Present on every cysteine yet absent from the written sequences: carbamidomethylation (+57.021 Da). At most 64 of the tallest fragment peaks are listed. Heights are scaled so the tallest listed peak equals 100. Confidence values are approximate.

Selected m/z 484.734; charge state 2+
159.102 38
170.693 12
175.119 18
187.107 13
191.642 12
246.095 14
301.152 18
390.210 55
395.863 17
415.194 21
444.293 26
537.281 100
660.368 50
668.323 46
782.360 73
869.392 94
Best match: VSNMFGGTR [99%]
Modifications: none; Chemical formula: C40H65N13O13S; Bonds covered: 6 of 8; Neutral mass: 967.453 Da
Fragment ions:
537.281	y5
869.392	y8
782.360	y7
390.210	y4
668.323	y6
301.152	b3
175.119	y1
187.107	b2

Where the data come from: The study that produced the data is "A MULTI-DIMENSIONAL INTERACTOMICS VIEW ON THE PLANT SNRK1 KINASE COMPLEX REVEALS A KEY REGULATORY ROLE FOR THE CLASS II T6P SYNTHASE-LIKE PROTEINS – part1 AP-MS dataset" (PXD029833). Sample origin: Arabidopsis thaliana. Peptides were generated by digestion with trypsin.